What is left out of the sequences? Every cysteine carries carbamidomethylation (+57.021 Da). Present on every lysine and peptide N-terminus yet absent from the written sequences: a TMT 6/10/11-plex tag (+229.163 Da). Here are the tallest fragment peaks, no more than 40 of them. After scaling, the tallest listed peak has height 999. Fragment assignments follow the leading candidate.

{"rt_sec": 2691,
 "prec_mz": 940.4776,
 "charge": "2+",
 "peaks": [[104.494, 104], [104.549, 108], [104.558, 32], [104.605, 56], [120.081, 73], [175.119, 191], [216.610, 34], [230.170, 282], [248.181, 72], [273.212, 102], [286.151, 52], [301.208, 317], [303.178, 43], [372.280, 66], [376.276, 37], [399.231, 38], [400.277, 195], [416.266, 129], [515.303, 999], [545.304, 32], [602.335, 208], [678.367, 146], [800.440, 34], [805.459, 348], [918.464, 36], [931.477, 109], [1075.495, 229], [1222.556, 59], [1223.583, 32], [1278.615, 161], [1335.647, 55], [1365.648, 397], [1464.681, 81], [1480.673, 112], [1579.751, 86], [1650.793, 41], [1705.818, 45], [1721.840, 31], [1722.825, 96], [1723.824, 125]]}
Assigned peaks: Imm-F at 120.08 | y1 at 175.12 | tag ion at 230.17 | a1 at 273.21 | y2-NH3 at 286.15 | b1 at 301.21 | y2 at 303.18 | a2 at 372.28 | y3-NH3 at 399.23 | b2 at 400.28 | y3 at 416.27 | b3 at 515.30 | y4 at 545.30 | b4 at 602.34 | b6 at 800.44 | y6 at 805.46 | precursor-H2O²⁺ at 931.48 | b8 at 1075.50 | b9 at 1222.56 | y10 at 1278.62 | b10 at 1335.65 | y11 at 1365.65 | b11 at 1464.68 | y12 at 1480.67 | y13 at 1579.75 | b13 at 1705.82
Proposed sequence: AVDSPTCDFLELQR (prob. 99%)
PTMs: only the fixed ones | Formula: C78[13C]4H131N20[15N]O27S | Explained intensity: 82% | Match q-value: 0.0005 | From protein: Cell cycle and apoptosis regulator 2 (Ccar2, F1LM55) | Location: 232-245 | Taxon: Rattus norvegicus | Residues the ladder does not order: P5-T6, C7-D8

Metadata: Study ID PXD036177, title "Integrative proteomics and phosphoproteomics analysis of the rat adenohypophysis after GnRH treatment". The biological material was derived from Rattus norvegicus. Experimental condition: material: adenohypophysis; multiplexed conditions: negative control and GnRH (gonadorelin) treated. Enzyme used for proteolysis: trypsin. Measured on Q Exactive HF (HCD).